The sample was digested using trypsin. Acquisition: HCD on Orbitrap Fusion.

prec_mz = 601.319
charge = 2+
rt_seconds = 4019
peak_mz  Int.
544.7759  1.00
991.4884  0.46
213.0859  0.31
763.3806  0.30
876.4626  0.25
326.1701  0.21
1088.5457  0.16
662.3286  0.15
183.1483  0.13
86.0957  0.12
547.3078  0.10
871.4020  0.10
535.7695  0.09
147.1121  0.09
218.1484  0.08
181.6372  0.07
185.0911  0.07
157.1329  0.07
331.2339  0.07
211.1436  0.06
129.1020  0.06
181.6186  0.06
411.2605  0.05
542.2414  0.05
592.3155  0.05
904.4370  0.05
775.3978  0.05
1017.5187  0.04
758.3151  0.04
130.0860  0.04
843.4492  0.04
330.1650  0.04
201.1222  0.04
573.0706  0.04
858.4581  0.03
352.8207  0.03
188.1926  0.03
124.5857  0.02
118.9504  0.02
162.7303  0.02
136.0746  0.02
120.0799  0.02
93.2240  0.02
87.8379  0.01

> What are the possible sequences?
1. LPDLTDSELAK [almost certain]

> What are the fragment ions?
544.7759 y10^2 | 991.4884 y9 | 213.0859 int PD | 763.3806 y7 | 876.4626 y8 | 326.1701 b3 | 1088.5457 y10 | 662.3286 y6 | 183.1483 a2 | 86.0957 L/I immonium | 547.3078 y5 | 871.4020 b8 | 535.7695 y10-H2O^2 | 147.1121 y1 | 218.1484 y2 | 185.0911 int PD-CO | 331.2339 y3 | 211.1436 b2 | 129.1020 y1-H2O | 542.2414 int PDLTD | 592.3155 prec-H2O^2 | 130.0860 y1-NH3 | 330.1650 int DLT | 201.1222 y2-NH3 | 858.4581 y8-H2O

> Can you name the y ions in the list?
y1, y2, y3, y5, y6, y7, y8, y9 and y10.

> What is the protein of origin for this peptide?
Ribulose bisphosphate carboxylase small subunit 1A, chloroplastic (RBCS-1A, P10795), residues 73 to 83; number of other genes with the same peptide: 1.

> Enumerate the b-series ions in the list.
b2, b3 and b8.

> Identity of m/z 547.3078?
What appears at m/z 547.3078 is y5, namely the last 5 residues (SELAK), charge 1+.